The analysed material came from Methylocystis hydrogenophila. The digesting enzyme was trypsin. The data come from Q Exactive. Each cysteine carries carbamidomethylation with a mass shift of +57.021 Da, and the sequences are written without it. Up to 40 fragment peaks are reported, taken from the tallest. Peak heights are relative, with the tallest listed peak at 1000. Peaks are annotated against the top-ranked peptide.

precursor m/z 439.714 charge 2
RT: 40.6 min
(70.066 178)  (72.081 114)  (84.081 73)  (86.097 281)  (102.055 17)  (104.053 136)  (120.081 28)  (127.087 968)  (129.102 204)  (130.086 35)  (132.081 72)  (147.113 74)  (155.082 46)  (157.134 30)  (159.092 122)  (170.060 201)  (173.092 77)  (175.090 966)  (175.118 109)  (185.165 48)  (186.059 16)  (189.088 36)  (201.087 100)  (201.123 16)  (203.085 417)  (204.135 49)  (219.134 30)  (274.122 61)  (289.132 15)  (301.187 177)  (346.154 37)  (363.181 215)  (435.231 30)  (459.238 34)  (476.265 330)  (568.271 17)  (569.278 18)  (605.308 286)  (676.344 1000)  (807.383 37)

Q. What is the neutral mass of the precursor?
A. Taking the proton mass 1.00728 off the m/z and then multiplying by 2 gives 877.413 Da.

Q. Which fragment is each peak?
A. [(86.097, "Imm-L/I"), (102.055, "Imm-E"), (104.053, "Imm-M"), (173.092, "internal AE-CO"), (175.090, "a2"), (175.118, "y1"), (201.087, "internal AE"), (203.085, "b2"), (274.122, "b3"), (289.132, "y2-NH3"), (346.154, "y3-NH3"), (363.181, "y3"), (459.238, "y4-NH3"), (476.265, "y4"), (605.308, "y5"), (676.344, "y6"), (807.383, "y7")]

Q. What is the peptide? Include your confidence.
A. AMAELGMR, probability 99%

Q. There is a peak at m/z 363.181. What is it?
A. Assignment for m/z 363.181: y3, i.e. the last 3 residues (GMR), charge 1+.

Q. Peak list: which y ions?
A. y1, y3, y4, y5, y6 and y7.

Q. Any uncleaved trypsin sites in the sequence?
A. None present.

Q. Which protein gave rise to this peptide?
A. Probable cytosol aminopeptidase (pepA, A0A9W6LS17, Methylocystis echinoides), residues 238 to 245.